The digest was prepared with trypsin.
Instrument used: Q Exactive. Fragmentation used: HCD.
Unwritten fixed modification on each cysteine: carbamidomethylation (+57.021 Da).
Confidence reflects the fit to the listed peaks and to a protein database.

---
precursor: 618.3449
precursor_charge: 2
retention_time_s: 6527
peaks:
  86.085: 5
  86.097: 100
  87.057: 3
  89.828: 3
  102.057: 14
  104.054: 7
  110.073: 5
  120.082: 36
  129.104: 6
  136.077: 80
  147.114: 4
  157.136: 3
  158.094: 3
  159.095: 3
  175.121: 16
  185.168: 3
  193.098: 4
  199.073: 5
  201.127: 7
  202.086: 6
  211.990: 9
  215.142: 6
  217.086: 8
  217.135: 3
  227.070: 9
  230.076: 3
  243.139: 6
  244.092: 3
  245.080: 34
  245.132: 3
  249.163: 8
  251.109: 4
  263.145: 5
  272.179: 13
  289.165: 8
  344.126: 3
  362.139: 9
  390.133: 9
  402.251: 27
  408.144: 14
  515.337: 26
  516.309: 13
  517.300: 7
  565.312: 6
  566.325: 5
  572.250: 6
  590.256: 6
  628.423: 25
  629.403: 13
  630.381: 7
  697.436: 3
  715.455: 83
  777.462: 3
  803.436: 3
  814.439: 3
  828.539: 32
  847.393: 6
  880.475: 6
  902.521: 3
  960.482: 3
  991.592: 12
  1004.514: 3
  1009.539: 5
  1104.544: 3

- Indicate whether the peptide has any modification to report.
  No, none.

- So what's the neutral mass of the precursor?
  Multiplying (m/z − 1.00728) by 2 gives a neutral mass of 1234.675 Da.

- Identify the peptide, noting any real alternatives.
  #1 EDYLSLILNR, probability 0.99

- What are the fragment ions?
  imm(L/I) (86.097), imm(N) (87.057), a1 (102.057), imm(Y) (136.077), y1-17 (158.094), y1 (175.121), int(LS) (201.127), a2 (217.086), b2-18 (227.070), b2 (245.080), y2 (289.165), b3-18 (390.133), y3 (402.251), b3 (408.144), y4 (515.337), b5-18 (590.256), y5 (628.423), y6 (715.455), y7 (828.539)

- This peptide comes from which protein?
  Albumin (ALB, P02769, Bos taurus), residues 473 to 482.

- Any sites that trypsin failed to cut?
  Zero.

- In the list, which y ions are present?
  y1, y2, y3, y4, y5, y6 and y7.